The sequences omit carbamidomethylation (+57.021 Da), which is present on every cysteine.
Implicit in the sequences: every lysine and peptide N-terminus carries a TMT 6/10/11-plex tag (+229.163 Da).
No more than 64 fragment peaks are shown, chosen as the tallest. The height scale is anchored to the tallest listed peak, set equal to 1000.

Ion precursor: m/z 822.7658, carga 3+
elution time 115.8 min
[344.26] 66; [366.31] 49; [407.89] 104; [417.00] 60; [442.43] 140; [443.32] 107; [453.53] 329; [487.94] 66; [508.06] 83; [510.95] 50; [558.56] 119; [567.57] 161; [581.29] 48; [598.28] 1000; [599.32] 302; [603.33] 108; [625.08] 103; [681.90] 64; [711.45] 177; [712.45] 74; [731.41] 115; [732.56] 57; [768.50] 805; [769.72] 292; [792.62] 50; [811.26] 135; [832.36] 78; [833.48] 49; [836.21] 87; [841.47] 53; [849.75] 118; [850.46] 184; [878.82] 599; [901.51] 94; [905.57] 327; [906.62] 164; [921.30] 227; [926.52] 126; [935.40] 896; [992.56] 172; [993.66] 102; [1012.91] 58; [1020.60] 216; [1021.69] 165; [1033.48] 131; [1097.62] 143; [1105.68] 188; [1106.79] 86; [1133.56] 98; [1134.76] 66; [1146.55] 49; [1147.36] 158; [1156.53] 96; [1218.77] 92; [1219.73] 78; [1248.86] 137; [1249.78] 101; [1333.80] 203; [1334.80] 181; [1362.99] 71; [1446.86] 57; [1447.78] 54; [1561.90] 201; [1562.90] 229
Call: NVCQTCILDLDHGLPVQVR
Estimated confidence: near certain, 99%
Calculated mass: 2465.2722 Da
Bond coverage: 16 of 18
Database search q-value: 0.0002
Annotation:
[344.26] 66 b1; [366.31] 49 b4^2; [407.89] 104 ?; [417.00] 60 ?; [442.43] 140 ?; [443.32] 107 ?; [453.53] 329 y8^2; [487.94] 66 ?; [508.06] 83 ?; [510.95] 50 y9^2; [558.56] 119 y10-H2O^2; [567.57] 161 y10^2; [581.29] 48 y5-NH3; [598.28] 1000 y5; [599.32] 302 y5+i; [603.33] 108 b3; [625.08] 103 y11^2; [681.90] 64 ?; [711.45] 177 y6; [712.45] 74 y6+i; [731.41] 115 b4; [732.56] 57 b4+i; [768.50] 805 y7; [769.72] 292 ?; [792.62] 50 ?; [811.26] 135 ?; [832.36] 78 b5; [833.48] 49 b5+i; [836.21] 87 ?; [841.47] 53 ?; [849.75] 118 ?; [850.46] 184 ?; [878.82] 599 b13^2; [901.51] 94 ?; [905.57] 327 y8; [906.62] 164 y8+i; [921.30] 227 ?; [926.52] 126 ?; [935.40] 896 b14^2; [992.56] 172 b6; [993.66] 102 b6+i; [1012.91] 58 y17^2; [1020.60] 216 y9; [1021.69] 165 y9+i; [1033.48] 131 b16^2; [1097.62] 143 ?; [1105.68] 188 b7; [1106.79] 86 b7+i; [1133.56] 98 y10; [1134.76] 66 y10+i; [1146.55] 49 b18^2; [1147.36] 158 ?; [1156.53] 96 ?; [1218.77] 92 b8; [1219.73] 78 b8+i; [1248.86] 137 y11; [1249.78] 101 y11+i; [1333.80] 203 b9; [1334.80] 181 b9+i; [1362.99] 71 ?; [1446.86] 57 b10; [1447.78] 54 b10+i; [1561.90] 201 b11; [1562.90] 229 b11+i

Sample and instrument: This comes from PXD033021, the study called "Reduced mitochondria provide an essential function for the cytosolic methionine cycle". Sample species: Paratrimastix pyriformis. The protein sample was treated with trypsin for digestion. Acquired on Orbitrap Fusion with CID. Fragments were measured at unit resolution, so match them within 0.5 m/z.